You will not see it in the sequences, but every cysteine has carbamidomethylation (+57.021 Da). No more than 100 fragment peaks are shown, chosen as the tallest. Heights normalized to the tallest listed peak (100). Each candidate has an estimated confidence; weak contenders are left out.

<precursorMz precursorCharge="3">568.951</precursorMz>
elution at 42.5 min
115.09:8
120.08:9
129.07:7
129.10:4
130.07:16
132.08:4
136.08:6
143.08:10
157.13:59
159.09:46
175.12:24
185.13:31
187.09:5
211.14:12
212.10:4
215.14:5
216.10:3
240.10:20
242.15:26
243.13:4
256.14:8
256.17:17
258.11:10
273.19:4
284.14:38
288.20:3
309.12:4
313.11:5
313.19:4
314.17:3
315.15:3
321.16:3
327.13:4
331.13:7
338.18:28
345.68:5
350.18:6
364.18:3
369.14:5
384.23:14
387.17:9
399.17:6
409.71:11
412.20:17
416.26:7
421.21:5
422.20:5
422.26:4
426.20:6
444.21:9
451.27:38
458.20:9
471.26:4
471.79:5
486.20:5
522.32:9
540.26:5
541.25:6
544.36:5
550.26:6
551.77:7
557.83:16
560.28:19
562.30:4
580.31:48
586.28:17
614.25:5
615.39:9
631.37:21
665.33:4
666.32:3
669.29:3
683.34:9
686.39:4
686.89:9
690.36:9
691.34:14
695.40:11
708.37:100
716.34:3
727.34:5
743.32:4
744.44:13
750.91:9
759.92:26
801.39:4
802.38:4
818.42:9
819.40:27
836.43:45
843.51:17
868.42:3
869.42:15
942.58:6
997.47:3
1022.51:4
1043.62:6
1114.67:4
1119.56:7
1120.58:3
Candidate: AALQSDPWQQELYR
Match probability: 99%
Next best: none
PTMs: none; Formula: C76H113N21O24; Intensity explained: 69%; Protein match: Very long-chain specific acyl-CoA dehydrogenase, mitochondrial (ACADVL, P49748); Organism: Homo sapiens
Assignments:
| m/z | ion |
|---|---|
| 115.09 | a2 |
| 136.08 | immonium Y |
| 143.08 | b2 |
| 157.13 | internal AL-CO |
| 159.09 | immonium W |
| 175.12 | y1 |
| 185.13 | internal AL |
| 216.10 | internal QS |
| 240.10 | internal QE-H2O |
| 242.15 | internal LQ |
| 256.14 | internal PW-CO |
| 256.17 | b3 |
| 258.11 | internal QE |
| 284.14 | internal PW |
| 313.11 | internal QSD-H2O |
| 313.19 | internal ALQ |
| 315.15 | internal WQ |
| 321.16 | y2-NH3 |
| 331.13 | internal QSD |
| 338.18 | y2 |
| 345.68 | y5-H2O++ |
| 384.23 | b4 |
| 399.17 | internal DPW |
| 409.71 | y6-H2O++ |
| 412.20 | internal PWQ |
| 444.21 | internal LQSD |
| 451.27 | y3 |
| 471.26 | b5 |
| 486.20 | internal SDPW |
| 540.26 | internal PWQQ |
| 551.77 | y8-NH3++ |
| 560.28 | y8++ |
| 562.30 | y4-H2O |
| 580.31 | y4 |
| 586.28 | b6 |
| 665.33 | b7-H2O |
| 683.34 | b7 |
| 690.36 | y5-H2O |
| 691.34 | y5-NH3 |
| 708.37 | y5 |
| 716.34 | y11-H2O++ |
| 818.42 | y6-H2O |
| 819.40 | y6-NH3 |
| 836.43 | y6 |
| 869.42 | b8 |
| 997.47 | b9 |
| 1022.51 | y7 |
| 1119.56 | y8 |

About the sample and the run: Taxon: Homo sapiens. The fragmentation method was HCD.